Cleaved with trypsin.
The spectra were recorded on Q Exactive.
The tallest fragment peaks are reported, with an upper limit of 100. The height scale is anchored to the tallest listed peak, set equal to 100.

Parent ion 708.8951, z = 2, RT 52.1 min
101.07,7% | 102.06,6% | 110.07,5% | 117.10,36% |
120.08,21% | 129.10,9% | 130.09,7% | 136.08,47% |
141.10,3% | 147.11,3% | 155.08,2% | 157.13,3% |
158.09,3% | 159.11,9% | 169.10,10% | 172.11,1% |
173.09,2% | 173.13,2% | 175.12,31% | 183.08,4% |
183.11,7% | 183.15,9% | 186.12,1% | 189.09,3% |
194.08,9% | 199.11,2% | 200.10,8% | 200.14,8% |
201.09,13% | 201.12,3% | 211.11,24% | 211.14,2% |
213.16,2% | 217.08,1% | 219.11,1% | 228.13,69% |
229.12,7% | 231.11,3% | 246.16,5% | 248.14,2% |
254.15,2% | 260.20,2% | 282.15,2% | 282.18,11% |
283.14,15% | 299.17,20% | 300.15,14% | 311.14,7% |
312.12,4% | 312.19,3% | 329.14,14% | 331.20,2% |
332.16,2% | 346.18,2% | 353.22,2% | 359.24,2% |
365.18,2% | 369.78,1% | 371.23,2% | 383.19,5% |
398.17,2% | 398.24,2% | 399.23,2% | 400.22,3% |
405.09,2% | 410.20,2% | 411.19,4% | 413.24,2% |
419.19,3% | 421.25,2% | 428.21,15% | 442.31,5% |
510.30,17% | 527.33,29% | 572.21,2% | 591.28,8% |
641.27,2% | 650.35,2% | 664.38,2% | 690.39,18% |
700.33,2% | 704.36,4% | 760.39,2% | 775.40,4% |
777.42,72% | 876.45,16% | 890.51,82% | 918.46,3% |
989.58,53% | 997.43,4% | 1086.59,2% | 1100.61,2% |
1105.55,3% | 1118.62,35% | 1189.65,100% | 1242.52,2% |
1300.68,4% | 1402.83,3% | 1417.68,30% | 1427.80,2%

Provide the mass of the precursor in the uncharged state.
Mass (neutral) 1415.776 Da, computed as (m/z − 1.00728) × 2.

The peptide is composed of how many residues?
Peptide length = 13 residues.

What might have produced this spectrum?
{"VQAEVISYPAIAR": 0.99}

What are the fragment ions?
immonium Q (101.07); immonium E (102.06); immonium Y (136.08); internal-PA-CO (141.10); y1-NH3 (158.09); internal-PA (169.10); internal-QA-CO (172.11); internal-AE-CO (173.09); internal-IS-CO (173.13); y1 (175.12); internal-AE-H2O (183.08); internal-IS-H2O (183.11); internal-QA (200.10); a2 (200.14); internal-AE (201.09); internal-IS (201.12); b2-NH3 (211.11); internal-VI (213.16); b2 (228.13); internal-EV (229.12); y2 (246.16); b3-NH3 (282.15); internal-PAI (282.18); b3 (299.17); internal-AEV (300.15); internal-QAE-H2O (311.14); internal-QAE (329.14); internal-YPA (332.16); internal-PAIA (353.22); y3 (359.24); a4 (400.22); b4-H2O (410.20); b4-NH3 (411.19); internal-AEVI (413.24); internal-SYPA (419.19); b4 (428.21); y5-NH3 (510.30); y5 (527.33); y6 (690.39); y7-NH3 (760.39); y7 (777.42); y8 (890.51); y9 (989.58); y10-H2O (1100.61); y10 (1118.62); y11 (1189.65); y12-NH3 (1300.68)

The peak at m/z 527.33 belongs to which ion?
The peak at m/z 527.33 is the ion y5, which here means the last 5 residues (PAIAR), charge 1+.

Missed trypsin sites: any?
Missed sites: 0.

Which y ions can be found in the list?
y1, y2, y3, y5, y6, y7, y8, y9, y10 and y11.